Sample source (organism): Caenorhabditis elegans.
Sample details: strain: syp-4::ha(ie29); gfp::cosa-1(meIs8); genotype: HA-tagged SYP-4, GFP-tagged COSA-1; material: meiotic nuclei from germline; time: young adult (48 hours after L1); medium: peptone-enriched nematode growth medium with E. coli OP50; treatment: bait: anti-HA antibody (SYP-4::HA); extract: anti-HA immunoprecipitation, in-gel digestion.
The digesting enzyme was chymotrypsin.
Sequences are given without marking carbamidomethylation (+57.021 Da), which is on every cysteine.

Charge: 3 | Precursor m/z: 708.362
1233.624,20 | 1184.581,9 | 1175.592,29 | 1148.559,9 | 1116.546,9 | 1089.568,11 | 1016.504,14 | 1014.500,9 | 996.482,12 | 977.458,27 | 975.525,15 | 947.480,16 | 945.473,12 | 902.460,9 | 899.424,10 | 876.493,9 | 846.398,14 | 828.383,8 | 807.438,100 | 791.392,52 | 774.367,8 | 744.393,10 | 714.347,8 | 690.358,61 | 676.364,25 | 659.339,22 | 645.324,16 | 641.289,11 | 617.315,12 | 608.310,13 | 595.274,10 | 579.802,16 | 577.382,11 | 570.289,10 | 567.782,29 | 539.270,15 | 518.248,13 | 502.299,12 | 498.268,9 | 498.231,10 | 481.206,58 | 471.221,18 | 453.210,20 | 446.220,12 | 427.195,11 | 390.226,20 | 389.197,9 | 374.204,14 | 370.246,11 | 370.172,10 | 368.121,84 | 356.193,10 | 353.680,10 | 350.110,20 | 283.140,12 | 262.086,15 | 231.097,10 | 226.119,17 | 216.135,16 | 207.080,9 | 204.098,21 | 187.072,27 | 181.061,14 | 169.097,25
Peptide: DDHLKVVPAGGSGVDSSKAVAN
Probability correct: 99%
Elemental formula: C89H147N27O33; Calculated mass: 2122.0655 Da; Bond coverage: 12 of 21; Protein: Actin-interacting protein 1 (unc-78, Q11176); Residues: 387-408; Precursor neutral mass: 2122.064 Da
Assignments: y2 = 204.098, y4 = 374.204, y5 = 502.299, y7 = 676.364, y8 = 791.392, y10 = 947.480, y13 = 1148.559, b3 = 368.121, b4 = 481.206, b7 = 807.438, b9 = 975.525, b11 = 1089.568, b13 = 1233.624, b13²⁺ = 617.315, y2-NH3 = 187.072, y4-H2O = 356.193, y7-NH3 = 659.339, y8-NH3 = 774.367, y11-H2O = 1016.504, b3-H2O = 350.110, b6-H2O = 690.358, b12-H2O²⁺ = 579.802, b13-H2O²⁺ = 608.310, a4 = 453.210, internal PA = 169.097, internal SK = 216.135, internal PAG = 226.119, internal PAGG = 283.140, internal PAGGS = 370.172, internal KAVA = 370.246, internal PAGGSG = 427.195